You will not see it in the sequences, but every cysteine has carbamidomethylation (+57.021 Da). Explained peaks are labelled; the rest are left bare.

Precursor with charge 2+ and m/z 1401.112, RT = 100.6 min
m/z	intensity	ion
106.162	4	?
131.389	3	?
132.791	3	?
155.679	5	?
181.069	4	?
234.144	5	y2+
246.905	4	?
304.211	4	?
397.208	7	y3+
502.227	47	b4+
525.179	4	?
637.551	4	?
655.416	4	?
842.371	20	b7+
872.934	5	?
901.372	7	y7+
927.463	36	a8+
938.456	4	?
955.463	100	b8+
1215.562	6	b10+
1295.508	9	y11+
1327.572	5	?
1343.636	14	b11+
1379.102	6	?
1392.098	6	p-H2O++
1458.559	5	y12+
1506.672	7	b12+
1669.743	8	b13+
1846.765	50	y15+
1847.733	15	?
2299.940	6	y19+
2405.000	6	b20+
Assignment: TREDGPWIPYQYYSGSCENTYSK
ID confidence: very likely
Modifications: only the fixed ones
Formula: C124H173N31O42S
Calculated monoisotopic mass: 2800.2075 Da
Backbone bonds with an ion: 10 of 22
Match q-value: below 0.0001
Observed mass: 2800.209 Da
Order taken from the database: T1-D4, G5-W7, P9-Y10, S14-S16, C17-T20, S22-K23

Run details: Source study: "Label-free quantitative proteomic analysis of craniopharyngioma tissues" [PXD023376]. The material is from Homo sapiens. Sample conditions: material: tumor tissue; clinical group: adamantinomatous craniopharyngioma. Proteolytic enzyme: trypsin. For these measurements the instrument was Q Exactive Plus and fragmentation was done by HCD.